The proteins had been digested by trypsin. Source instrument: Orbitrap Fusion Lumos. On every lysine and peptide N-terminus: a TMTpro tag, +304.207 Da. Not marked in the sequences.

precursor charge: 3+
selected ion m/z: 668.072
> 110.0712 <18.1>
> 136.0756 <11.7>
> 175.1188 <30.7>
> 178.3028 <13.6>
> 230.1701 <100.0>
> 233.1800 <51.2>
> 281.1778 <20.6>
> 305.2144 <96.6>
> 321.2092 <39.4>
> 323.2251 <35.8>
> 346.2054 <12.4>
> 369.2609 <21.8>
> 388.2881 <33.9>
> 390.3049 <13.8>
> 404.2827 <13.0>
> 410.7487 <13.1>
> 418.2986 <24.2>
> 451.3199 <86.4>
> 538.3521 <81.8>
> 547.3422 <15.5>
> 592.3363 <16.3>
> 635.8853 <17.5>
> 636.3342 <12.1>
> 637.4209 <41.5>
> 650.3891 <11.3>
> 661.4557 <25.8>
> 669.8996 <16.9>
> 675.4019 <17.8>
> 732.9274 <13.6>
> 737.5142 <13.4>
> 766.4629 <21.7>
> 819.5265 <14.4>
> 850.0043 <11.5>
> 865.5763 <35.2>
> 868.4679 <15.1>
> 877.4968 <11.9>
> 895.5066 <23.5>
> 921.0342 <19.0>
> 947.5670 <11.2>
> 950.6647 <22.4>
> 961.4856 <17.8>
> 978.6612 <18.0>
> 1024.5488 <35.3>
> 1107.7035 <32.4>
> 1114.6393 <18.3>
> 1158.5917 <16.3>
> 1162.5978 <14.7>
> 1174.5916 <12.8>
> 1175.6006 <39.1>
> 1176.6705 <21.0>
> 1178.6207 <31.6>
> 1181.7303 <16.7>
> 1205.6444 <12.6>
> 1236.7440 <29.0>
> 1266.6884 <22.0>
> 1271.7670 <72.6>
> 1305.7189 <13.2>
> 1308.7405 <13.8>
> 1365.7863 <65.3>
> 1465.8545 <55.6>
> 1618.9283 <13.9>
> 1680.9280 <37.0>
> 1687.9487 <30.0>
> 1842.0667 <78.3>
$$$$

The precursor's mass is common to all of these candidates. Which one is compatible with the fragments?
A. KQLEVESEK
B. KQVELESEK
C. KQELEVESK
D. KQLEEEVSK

(D)
Matched b and y ions per candidate: 8 for A, 5 for B, 10 for C and 14 for D.

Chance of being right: 99%
Fragment assignments:
whole tag	305.2144
b1++	369.2609
y1	451.3199
y2	538.3521
y3	637.4209
b7++	732.9274
b1	737.5142
y4	766.4629
b2	865.5763
y5-H2O	877.4968
y5	895.5066
a3	950.6647
b3	978.6612
y6	1024.5488
b4	1107.7035
b5	1236.7440
b6	1365.7863